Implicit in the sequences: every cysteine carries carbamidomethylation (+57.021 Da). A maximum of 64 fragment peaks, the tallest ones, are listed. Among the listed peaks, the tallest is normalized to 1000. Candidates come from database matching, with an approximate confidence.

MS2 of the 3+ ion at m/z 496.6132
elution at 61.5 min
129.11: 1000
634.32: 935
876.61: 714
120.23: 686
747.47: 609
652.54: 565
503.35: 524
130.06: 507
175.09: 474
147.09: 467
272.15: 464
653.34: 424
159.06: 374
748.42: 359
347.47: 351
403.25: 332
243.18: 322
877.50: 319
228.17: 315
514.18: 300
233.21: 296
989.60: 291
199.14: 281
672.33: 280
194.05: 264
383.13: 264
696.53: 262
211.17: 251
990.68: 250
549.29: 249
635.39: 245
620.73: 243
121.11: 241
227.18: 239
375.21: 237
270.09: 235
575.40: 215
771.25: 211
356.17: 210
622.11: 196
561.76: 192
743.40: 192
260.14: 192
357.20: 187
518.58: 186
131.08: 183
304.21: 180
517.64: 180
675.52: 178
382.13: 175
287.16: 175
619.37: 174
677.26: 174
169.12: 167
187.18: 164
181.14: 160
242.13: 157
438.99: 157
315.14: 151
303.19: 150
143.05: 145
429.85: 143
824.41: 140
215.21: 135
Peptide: VQSALLEIMAERK (0.99)
Modifications: none
Calculated monoisotopic mass: 1486.8177 Da
Error: +0.0 ppm
Intensity explained: 34%
Bonds covered: 9 of 12
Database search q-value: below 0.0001
Stretches of unproven order: V1-Q2, A4-L5, A10-E11
Fragment ions:
129.11: 1000 (y1-18)
634.32: 935 (y5)
876.61: 714 (y7)
120.23: 686 (?)
747.47: 609 (y6)
652.54: 565 (?)
503.35: 524 (y4)
130.06: 507 (?)
175.09: 474 (?)
147.09: 467 (y1)
272.15: 464 (?)
653.34: 424 (?)
159.06: 374 (?)
748.42: 359 (y6 13C)
347.47: 351 (?)
403.25: 332 (?)
243.18: 322 (?)
877.50: 319 (y7 13C)
228.17: 315 (b2)
514.18: 300 (?)
233.21: 296 (?)
989.60: 291 (y8)
199.14: 281 (?)
672.33: 280 (?)
194.05: 264 (?)
383.13: 264 (?)
696.53: 262 (?)
211.17: 251 (b2-17)
990.68: 250 (?)
549.29: 249 (?)
635.39: 245 (y5 13C)
620.73: 243 (?)
121.11: 241 (?)
227.18: 239 (?)
375.21: 237 (?)
270.09: 235 (?)
575.40: 215 (?)
771.25: 211 (?)
356.17: 210 (?)
622.11: 196 (?)
561.76: 192 (?)
743.40: 192 (?)
260.14: 192 (?)
357.20: 187 (?)
518.58: 186 (?)
131.08: 183 (?)
304.21: 180 (?)
517.64: 180 (?)
675.52: 178 (?)
382.13: 175 (?)
287.16: 175 (?)
619.37: 174 (?)
677.26: 174 (?)
169.12: 167 (?)
187.18: 164 (?)
181.14: 160 (?)
242.13: 157 (?)
438.99: 157 (y7(2+))
315.14: 151 (b3)
303.19: 150 (y2)
143.05: 145 (?)
429.85: 143 (?)
824.41: 140 (?)
215.21: 135 (?)

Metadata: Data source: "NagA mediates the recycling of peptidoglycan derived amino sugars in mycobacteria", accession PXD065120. The biological source of the sample is Mycolicibacterium smegmatis. Sample conditions: material: whole cells; medium: Middlebrook 7H9; time: mid-exponential phase (OD600 0.8); genotype: wild type. The proteins underwent trypsin digestion. The experiment used Orbitrap Fusion as its mass spectrometer. The fragment scans are low resolution (about ±0.5 m/z).